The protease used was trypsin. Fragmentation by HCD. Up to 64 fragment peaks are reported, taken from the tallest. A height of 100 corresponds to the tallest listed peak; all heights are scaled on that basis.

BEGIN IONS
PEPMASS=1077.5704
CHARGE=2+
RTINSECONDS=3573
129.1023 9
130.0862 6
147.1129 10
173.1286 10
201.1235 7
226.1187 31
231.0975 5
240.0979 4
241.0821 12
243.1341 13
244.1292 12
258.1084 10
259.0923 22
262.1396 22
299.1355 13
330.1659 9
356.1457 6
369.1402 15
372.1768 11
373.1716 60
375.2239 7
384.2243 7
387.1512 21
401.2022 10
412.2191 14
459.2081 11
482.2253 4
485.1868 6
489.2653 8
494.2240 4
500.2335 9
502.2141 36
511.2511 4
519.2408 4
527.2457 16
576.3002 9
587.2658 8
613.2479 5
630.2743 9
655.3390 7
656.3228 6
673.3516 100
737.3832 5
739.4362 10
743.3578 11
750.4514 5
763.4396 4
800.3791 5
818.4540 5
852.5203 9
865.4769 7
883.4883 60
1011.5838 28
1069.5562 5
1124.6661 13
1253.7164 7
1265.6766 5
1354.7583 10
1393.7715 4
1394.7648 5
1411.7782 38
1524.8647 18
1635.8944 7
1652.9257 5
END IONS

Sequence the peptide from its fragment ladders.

The 2+ precursor ion, m/z 1077.5704, has neutral mass 2153.126 Da.

y ions, from the C-terminus, starting at water plus a proton (19.018):
y1 147.1129: +128.0951 = K
y2 262.1396: +115.0267 = D
y3 375.2239: +113.0843 = L/I
y4 489.2653: +114.0414 = N
y5 576.3002: +87.0349 = S
y6 673.3516: +97.0514 = P
y8 883.4883: +210.1367 = tentatively L/I + P, order unknown
y9 1011.5838: +128.0955 = K
y10 1124.6661: +113.0823 = L/I
y11 1253.7164: +129.0503 = E
y12 1354.7583: +101.0419 = T
y13 1411.7782: +57.0199 = G
y14 1524.8647: +113.0865 = L/I
y15 1652.9257: +128.0610 = Q
Going from the last y ion to the whole peptide (MH+): 501.21 = residues not identified by this step

Here is the b series, read from the N-terminus and starting from a proton (1.007):
b2 244.1292: +243.1219 = tentatively D + K, or R + S, order unknown
b3 373.1716: +129.0424 = E
b4 502.2141: +129.0425 = E
b5 630.2743: +128.0602 = Q
b6 743.3578: +113.0835 = L/I
b7 800.3791: +57.0213 = G

These steps get as far as (243.1219 Da)EEQLGTELK(210.1367 Da)PSNLDK, leaving the gaps open. Mass does not tell L from I, so L stands for either.

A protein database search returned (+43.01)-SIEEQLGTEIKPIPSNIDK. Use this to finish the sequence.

(+43.01)-SI accounts for the 243.1219 gap (calc. 243.122).
PI accounts for the 210.1367 gap (calc. 210.137).
The peptide's calculated mass is 2153.122 Da.

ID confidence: 99%
Peak assignments:
- y1, 147.1129
- y2, 262.1396
- y3, 375.2239
- y4, 489.2653
- y5, 576.3002
- y6, 673.3516
- y8, 883.4883
- y9, 1011.5838
- y10, 1124.6661
- y11, 1253.7164
- y12, 1354.7583
- y13, 1411.7782
- y14, 1524.8647
- y15, 1652.9257
- b2, 244.1292
- b3, 373.1716
- b4, 502.2141
- b5, 630.2743
- b6, 743.3578
- b7, 800.3791
- y1-H2O, 129.1023
- y1-NH3, 130.0862
- y6-H2O, 655.3390
- y6-NH3, 656.3228
- y8-H2O, 865.4769
- y13-H2O, 1393.7715
- y13-NH3, 1394.7648
- y15-NH3, 1635.8944
- y15-NH3(2+), 818.4540
- b2-H2O, 226.1187
- b5-NH3, 613.2479
- int. TE, 231.0975
- int. EQ-H2O, 240.0979
- int. EE-H2O, 241.0821
- int. IE, 243.1341
- int. EQ, 258.1084
- int. EE, 259.0923
- int. PSN, 299.1355
- int. EEQ-H2O, 369.1402
- int. IEE, 372.1768
- int. EEQ, 387.1512
- int. LGTE, 401.2022
- int. IPSN, 412.2191
- int. IEEQ, 500.2335
- int. PSNID, 527.2457